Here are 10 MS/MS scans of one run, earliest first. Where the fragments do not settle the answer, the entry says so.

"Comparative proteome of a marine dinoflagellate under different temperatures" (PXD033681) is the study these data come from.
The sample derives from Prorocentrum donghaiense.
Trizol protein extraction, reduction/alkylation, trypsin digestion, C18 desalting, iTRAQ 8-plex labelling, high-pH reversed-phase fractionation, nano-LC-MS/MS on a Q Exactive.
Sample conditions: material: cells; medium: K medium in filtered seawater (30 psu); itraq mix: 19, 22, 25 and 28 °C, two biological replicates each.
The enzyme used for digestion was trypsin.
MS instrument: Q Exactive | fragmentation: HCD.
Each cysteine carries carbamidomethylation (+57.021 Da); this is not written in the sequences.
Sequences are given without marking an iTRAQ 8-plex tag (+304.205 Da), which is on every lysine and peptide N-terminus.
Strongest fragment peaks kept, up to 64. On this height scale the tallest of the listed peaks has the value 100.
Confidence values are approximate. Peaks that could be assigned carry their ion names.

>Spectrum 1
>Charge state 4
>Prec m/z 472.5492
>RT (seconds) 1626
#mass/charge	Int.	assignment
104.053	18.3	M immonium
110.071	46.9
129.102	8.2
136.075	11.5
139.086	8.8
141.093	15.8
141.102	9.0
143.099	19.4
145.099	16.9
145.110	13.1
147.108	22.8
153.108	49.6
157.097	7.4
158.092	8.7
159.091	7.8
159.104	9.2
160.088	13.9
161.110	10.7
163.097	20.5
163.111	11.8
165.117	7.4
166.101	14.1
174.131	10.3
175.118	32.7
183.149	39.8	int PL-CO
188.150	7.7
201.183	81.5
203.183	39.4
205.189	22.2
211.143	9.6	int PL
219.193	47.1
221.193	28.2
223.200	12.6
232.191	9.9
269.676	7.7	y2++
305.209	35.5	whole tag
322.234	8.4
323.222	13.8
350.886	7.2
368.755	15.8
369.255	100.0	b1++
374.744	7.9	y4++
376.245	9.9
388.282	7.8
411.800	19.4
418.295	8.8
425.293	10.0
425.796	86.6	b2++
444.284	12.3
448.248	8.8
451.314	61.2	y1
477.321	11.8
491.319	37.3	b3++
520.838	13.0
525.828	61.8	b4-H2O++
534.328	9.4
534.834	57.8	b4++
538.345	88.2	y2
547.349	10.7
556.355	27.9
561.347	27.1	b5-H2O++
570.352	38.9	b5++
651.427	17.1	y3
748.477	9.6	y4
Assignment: KLMSAPLSK (confidence 50%) or KIMSAPLSK (confidence 50%)

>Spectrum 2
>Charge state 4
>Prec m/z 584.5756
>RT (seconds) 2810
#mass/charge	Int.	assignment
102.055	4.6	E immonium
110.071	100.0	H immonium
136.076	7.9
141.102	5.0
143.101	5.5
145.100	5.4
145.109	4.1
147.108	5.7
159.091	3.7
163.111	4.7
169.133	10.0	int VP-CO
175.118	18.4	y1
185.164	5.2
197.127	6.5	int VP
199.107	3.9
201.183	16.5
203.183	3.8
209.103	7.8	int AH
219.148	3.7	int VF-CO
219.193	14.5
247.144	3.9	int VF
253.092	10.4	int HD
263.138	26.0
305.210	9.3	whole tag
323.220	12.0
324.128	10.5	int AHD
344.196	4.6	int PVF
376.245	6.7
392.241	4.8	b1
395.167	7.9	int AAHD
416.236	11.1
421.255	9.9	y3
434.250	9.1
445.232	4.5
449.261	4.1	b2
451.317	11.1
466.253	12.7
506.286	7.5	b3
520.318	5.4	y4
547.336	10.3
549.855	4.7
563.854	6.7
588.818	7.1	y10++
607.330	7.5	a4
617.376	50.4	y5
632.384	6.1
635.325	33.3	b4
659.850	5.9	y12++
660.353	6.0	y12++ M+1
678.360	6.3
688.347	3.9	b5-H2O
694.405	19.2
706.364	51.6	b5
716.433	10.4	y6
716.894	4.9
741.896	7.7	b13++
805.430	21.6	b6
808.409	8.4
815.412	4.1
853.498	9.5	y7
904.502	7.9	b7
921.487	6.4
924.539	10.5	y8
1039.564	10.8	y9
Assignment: SGGEAVVLAAHDAHVPVFVR (confidence 99%)

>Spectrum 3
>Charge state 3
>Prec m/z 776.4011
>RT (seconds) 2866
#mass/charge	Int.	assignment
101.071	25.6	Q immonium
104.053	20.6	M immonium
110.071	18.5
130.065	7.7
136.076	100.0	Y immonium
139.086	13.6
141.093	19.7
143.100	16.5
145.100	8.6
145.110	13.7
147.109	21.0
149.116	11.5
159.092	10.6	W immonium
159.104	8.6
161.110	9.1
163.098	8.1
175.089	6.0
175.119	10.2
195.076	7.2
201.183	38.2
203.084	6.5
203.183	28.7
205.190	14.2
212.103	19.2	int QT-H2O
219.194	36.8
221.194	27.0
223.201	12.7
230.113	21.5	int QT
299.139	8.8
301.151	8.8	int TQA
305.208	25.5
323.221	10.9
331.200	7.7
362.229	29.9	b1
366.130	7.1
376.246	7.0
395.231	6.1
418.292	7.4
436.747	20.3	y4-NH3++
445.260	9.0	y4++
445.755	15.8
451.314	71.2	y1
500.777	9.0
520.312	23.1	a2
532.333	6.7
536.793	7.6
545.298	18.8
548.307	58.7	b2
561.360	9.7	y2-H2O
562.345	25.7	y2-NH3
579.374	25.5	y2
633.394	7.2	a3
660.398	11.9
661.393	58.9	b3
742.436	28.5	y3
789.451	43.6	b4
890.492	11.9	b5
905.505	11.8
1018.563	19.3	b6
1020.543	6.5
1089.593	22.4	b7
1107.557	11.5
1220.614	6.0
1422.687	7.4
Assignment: GWLQTQAM(ox)SDFYQK (confidence 99%)

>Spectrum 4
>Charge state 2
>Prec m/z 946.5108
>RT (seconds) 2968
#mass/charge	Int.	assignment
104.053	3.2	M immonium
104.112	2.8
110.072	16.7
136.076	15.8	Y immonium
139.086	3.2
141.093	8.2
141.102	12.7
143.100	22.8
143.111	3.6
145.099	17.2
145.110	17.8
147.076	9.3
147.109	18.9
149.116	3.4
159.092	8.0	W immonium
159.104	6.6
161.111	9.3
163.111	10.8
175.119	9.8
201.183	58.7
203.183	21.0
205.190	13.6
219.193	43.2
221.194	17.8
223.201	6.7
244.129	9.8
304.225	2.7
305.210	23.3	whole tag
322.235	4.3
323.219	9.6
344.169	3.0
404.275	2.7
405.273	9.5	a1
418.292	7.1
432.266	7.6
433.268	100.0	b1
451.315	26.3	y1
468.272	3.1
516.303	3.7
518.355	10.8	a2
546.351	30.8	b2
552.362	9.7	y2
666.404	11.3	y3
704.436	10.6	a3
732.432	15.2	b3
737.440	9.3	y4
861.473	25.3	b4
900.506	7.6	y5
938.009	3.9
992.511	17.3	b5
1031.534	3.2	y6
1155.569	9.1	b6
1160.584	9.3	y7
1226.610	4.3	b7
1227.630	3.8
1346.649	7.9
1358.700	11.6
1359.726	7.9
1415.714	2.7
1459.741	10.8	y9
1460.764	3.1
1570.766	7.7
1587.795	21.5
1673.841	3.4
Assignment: QLWEMYANTK (confidence 99%)

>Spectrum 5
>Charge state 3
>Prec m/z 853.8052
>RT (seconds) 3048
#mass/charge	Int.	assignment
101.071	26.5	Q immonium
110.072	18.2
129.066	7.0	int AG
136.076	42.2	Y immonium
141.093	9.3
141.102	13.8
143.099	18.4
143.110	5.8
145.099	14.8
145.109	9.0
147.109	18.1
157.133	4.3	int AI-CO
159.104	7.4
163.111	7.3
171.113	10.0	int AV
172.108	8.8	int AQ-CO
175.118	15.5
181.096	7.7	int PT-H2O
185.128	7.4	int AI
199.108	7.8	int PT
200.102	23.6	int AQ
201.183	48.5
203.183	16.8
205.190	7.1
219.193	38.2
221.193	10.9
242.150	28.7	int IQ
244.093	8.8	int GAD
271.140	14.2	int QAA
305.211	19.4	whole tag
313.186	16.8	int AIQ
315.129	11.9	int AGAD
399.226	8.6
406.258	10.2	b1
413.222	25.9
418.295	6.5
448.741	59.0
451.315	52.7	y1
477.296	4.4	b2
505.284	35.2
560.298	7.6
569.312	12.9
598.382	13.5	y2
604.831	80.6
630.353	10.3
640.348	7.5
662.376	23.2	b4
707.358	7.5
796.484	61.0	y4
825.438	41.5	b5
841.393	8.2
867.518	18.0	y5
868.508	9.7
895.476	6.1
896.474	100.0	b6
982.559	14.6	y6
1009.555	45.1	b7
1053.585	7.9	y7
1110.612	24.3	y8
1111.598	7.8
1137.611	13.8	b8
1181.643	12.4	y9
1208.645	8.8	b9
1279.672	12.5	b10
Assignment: TAQGYAIQAAVAGADAPTFK (confidence 99%)

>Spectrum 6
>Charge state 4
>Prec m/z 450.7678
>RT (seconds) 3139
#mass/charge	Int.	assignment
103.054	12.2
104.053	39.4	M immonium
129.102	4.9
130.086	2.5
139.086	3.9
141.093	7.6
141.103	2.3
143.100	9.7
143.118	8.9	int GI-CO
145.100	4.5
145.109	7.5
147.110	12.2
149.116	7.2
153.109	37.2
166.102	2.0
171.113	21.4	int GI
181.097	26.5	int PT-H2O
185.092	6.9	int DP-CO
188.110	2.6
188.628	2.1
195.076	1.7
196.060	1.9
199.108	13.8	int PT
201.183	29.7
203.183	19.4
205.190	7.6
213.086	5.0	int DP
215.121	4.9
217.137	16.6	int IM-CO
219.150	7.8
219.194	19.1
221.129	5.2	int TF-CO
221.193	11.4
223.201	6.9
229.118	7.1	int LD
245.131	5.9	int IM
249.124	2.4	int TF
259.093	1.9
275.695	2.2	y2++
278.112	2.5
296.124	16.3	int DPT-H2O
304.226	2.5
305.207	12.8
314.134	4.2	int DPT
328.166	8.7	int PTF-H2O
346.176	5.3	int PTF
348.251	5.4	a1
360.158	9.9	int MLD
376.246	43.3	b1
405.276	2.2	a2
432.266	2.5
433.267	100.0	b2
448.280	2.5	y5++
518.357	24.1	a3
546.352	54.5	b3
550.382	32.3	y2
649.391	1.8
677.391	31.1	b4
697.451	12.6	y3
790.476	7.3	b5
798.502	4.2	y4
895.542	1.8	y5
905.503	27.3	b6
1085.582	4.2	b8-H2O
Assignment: AGIMLDPTFVK (confidence 99%)

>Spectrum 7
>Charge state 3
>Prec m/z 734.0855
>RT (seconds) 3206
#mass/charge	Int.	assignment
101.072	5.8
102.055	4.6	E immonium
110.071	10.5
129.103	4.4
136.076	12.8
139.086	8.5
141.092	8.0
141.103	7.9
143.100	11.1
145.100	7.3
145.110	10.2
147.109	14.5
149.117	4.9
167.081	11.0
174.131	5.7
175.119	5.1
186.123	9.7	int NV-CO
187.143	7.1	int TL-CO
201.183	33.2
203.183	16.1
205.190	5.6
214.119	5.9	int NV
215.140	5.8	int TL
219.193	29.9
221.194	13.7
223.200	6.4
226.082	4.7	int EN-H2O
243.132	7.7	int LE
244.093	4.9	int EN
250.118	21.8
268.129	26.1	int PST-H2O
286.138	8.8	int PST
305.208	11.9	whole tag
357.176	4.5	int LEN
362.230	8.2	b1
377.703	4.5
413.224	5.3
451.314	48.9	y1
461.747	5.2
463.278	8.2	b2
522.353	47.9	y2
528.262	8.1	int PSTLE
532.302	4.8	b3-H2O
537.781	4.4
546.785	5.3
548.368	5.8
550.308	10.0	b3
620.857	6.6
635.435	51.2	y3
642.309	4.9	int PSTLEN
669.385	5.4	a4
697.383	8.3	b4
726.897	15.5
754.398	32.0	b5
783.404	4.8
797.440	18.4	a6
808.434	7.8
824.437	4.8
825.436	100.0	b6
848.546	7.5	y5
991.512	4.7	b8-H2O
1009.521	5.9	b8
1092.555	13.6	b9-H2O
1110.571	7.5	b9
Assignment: GTSFGAPSTLENVLAK (confidence 99%)

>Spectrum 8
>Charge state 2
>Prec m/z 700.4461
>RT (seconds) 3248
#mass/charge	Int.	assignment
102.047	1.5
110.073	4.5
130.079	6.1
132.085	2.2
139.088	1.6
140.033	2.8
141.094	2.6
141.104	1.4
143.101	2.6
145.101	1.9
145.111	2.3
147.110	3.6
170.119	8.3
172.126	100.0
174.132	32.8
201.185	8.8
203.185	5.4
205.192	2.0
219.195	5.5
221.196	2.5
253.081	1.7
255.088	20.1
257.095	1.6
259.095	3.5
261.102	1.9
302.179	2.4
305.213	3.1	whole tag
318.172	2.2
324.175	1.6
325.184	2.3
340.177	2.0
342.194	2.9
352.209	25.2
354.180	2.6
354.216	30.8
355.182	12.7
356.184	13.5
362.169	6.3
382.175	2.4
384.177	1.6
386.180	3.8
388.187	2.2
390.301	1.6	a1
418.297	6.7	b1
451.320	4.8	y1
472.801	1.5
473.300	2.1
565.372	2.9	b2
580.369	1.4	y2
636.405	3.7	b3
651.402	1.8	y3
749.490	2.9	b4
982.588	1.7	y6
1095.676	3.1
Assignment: LFALAEK (confidence 45%) or LFAIAEK (confidence 45%)

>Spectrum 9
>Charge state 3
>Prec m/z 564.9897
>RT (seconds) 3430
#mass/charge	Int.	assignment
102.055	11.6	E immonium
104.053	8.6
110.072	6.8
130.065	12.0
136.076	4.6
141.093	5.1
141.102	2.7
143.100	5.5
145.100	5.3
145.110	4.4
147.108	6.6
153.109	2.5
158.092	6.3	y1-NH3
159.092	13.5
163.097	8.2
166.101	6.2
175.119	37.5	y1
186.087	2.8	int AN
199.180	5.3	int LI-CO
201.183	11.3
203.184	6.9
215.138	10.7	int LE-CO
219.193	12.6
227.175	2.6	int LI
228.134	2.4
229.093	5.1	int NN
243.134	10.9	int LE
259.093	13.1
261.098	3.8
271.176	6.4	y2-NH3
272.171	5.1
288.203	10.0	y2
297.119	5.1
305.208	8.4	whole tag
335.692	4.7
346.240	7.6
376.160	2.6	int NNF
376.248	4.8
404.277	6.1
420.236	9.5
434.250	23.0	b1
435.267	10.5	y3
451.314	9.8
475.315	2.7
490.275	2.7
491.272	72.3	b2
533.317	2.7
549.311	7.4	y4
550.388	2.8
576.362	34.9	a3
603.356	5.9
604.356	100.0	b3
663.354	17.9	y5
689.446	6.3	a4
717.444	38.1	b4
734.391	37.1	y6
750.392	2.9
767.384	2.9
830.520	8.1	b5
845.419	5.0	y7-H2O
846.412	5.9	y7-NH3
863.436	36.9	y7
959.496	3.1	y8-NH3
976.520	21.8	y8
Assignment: EGLILEANNFLR (confidence 99%)

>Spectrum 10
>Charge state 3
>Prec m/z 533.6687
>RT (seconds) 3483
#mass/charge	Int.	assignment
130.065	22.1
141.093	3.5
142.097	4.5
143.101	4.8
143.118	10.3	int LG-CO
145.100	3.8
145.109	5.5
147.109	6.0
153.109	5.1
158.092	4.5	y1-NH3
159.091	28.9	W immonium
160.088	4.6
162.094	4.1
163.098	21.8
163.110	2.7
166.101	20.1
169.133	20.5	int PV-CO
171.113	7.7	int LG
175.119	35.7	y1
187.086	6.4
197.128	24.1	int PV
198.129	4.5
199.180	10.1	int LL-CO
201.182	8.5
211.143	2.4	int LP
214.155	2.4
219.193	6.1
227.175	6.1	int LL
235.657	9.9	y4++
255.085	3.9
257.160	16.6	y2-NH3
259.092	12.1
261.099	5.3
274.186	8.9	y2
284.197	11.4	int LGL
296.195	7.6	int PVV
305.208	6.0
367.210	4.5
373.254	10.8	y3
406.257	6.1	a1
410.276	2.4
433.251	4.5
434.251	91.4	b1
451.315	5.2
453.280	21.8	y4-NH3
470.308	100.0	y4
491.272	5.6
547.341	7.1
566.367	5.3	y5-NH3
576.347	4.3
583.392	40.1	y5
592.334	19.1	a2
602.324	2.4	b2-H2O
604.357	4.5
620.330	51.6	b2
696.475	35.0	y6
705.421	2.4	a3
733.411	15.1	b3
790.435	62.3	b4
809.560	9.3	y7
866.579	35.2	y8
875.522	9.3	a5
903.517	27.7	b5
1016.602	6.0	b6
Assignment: EWLGLLLPVVR (confidence 99%)